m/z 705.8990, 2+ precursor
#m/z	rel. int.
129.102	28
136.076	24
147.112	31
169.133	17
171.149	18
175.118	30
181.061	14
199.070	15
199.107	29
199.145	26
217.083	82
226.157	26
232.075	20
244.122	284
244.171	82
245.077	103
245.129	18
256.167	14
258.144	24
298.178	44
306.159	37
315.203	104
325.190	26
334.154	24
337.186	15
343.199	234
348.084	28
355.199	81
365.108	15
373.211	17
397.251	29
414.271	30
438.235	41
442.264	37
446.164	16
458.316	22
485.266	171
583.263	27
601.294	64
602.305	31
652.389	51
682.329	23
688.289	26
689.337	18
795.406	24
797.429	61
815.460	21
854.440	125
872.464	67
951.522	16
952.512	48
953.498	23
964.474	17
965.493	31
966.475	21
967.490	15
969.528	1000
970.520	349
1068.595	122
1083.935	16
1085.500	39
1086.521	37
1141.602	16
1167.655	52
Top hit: SGVVVPGYGHAVLR
Conf.: very high, 99%
Modified residues: none
Molecular formula: C64H103N19O17
Mass error: +3.9 ppm
Matched intensity: 51%
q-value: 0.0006
Measured neutral mass: 1409.783 Da
Stretches of unproven order: S1-V3, G9-H10, A11-L13
Ion assignments:
136.076  imm. Y
171.149  int. VV-CO
175.118  y1
199.145  int. VV
256.167  int. GVV
315.203  a4
325.190  b4-H2O
343.199  b4
414.271  a5
442.264  b5
458.316  y4
485.266  y9++
583.263  int. PGYGHA
652.389  y6
815.460  y7
872.464  y8
952.512  y9-NH3
953.498  b10
969.528  y9
1068.595  y10
1167.655  y11

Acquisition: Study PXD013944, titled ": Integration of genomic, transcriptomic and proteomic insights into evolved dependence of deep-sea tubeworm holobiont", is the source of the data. Protein cleavage by trypsin. Tandem mass spectra were obtained on LTQ Orbitrap.